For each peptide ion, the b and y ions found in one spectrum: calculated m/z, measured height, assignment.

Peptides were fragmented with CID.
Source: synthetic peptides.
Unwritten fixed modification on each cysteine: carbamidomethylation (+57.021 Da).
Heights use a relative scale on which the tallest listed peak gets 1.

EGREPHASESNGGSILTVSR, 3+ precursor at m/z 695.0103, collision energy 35
262.151:0.122 y(2)
285.138:0.028 b(5)^2
288.179:0.017 y(5)^2
343.172:0.101 b(3)
344.721:0.255 y(6)^2
353.667:0.241 b(6)^2
361.219:0.175 y(3)
388.237:0.041 y(7)^2
389.186:0.350 b(7)^2
416.748:0.020 y(8)^2
432.702:0.215 b(8)^2
445.259:0.047 y(9)^2
462.267:0.621 y(4)
472.215:0.492 b(4)
497.223:0.490 b(9)^2
502.280:0.055 y(10)^2
540.739:0.419 b(10)^2
545.796:0.054 y(11)^2
569.268:0.139 b(5)
575.351:1.000 y(5)
597.760:0.551 b(11)^2
610.318:0.087 y(12)^2
626.271:0.438 b(12)^2
653.833:0.168 y(13)^2
654.782:0.360 b(13)^2
688.435:0.538 y(6)
689.352:0.166 y(14)^2
698.298:0.033 b(14)^2
706.327:0.297 b(6)
754.840:0.266 b(15)^2
775.467:0.338 y(7)
777.364:0.200 b(7)
806.408:0.654 y(16)^2
811.382:0.328 b(16)^2
832.489:0.362 y(8)
861.906:0.130 b(17)^2
864.396:0.061 b(8)
870.929:0.274 y(17)^2
889.510:0.763 y(9)
911.440:0.115 b(18)^2
948.980:0.043 y(18)^2
954.956:0.119 b(19)^2
977.490:0.013 y(19)^2
993.438:0.045 b(9)
1003.553:0.416 y(10)
1080.470:0.027 b(10)
1090.585:0.435 y(11)
1194.513:0.014 b(11)
1219.628:0.111 y(12)
1251.535:0.011 b(12)
1306.660:0.187 y(13)
1377.697:0.108 y(14)
1395.588:0.003 b(14)
1508.672:0.004 b(15)
1722.804:0.003 b(17)

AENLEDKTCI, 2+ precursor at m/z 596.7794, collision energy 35
201.087:0.098 b(2)
292.133:0.218 y(2)
315.130:0.235 b(3)
318.655:0.002 y(5)^2
383.176:0.017 y(6)^2
393.180:0.108 y(3)
428.214:0.249 b(4)
451.217:0.079 b(8)^2
496.740:0.242 y(8)^2
521.275:0.150 y(4)
531.232:1.000 b(9)^2
557.257:0.291 b(5)
561.261:0.053 y(9)^2
636.302:0.494 y(5)
672.284:0.158 b(6)
765.345:0.858 y(6)
800.378:0.220 b(7)
878.429:0.200 y(7)
901.426:0.383 b(8)
992.472:0.328 y(8)
1061.457:0.283 b(9)

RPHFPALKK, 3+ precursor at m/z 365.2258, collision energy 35
138.108:0.003 y(2)^2
147.113:0.070 y(1)
196.114:0.031 b(3)^2
230.168:0.001 y(4)^2
254.161:1.000 b(2)
269.648:0.750 b(4)^2
275.208:0.009 y(2)
278.694:0.531 y(5)^2
318.174:0.022 b(5)^2
352.229:0.218 y(6)^2
353.693:0.224 b(6)^2
388.292:0.021 y(3)
391.220:0.448 b(3)
410.235:0.090 b(7)^2
420.758:0.965 y(7)^2
459.329:0.040 y(4)
469.285:0.027 y(8)^2
474.282:0.196 b(8)^2
538.288:0.426 b(4)
556.382:0.552 y(5)
635.341:0.002 b(5)
703.450:0.031 y(6)
706.378:0.011 b(6)
819.462:0.058 b(7)

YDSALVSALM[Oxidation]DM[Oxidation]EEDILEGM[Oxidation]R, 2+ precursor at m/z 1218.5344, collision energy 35
366.130:0.013 b(3)
379.176:0.118 y(3)
437.167:0.019 b(4)
508.218:0.229 y(4)
550.251:0.049 b(5)
621.302:0.462 y(5)
649.319:0.133 b(6)
685.284:0.005 y(11)^2
734.387:0.159 y(6)
736.351:0.043 b(7)
758.802:0.004 y(12)^2
807.388:0.066 b(8)
815.344:0.029 y(13)^2
849.413:0.245 y(7)
850.862:0.079 y(14)^2
920.472:0.080 b(9)
943.913:0.090 y(16)^2
978.456:0.170 y(8)
1000.455:0.147 y(17)^2
1035.973:0.040 y(18)^2
1067.508:0.128 b(10)
1079.489:0.073 y(19)^2
1107.499:0.188 y(9)
1137.003:0.034 y(20)^2
1182.535:0.257 b(11)
1254.534:0.212 y(10)
1329.570:0.044 b(12)
1369.561:0.422 y(11)
1458.613:0.072 b(13)
1516.596:0.538 y(12)
1587.655:0.097 b(14)
1629.680:0.450 y(13)
1700.718:0.292 y(14)
1702.682:0.150 b(15)
1787.750:1.000 y(15)
1815.766:0.230 b(16)
1886.818:0.178 y(16)
1928.850:0.158 b(17)

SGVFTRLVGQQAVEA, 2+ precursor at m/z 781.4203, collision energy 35
219.098:0.001 y(2)
244.129:0.002 b(3)
318.166:0.030 y(3)
381.219:0.001 b(7)^2
389.203:0.026 y(4)
391.198:0.004 b(4)
430.753:0.001 b(8)^2
459.264:0.002 b(9)^2
492.245:0.005 b(5)
517.262:0.099 y(5)
523.293:0.007 b(10)^2
535.801:0.001 y(10)^2
586.325:0.003 y(11)^2
587.322:0.075 b(11)^2
622.841:0.928 b(12)^2
645.320:0.044 y(6)
648.346:0.042 b(6)
659.859:0.031 y(12)^2
672.375:1.000 b(13)^2
702.342:0.258 y(7)
709.394:0.005 y(13)^2
736.896:0.886 b(14)^2
761.430:0.087 b(7)
801.410:0.043 y(8)
860.499:0.715 b(8)
914.494:0.030 y(9)
917.520:0.086 b(9)
1045.579:0.304 b(10)
1070.595:0.016 y(10)
1171.643:0.018 y(11)
1173.637:0.135 b(11)
1244.675:0.145 b(12)
1318.711:0.005 y(12)
1343.743:0.197 b(13)
1417.780:0.001 y(13)

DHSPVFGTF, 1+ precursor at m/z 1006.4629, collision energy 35
324.155:0.004 y(3)
340.125:0.055 b(3)
437.178:0.010 b(4)
471.224:0.092 y(4)
536.246:0.169 b(5)
570.292:0.010 y(5)
667.345:1.000 y(6)
683.315:0.271 b(6)
740.336:0.126 b(7)
754.377:0.448 y(7)
841.384:0.476 b(8)
891.436:0.162 y(8)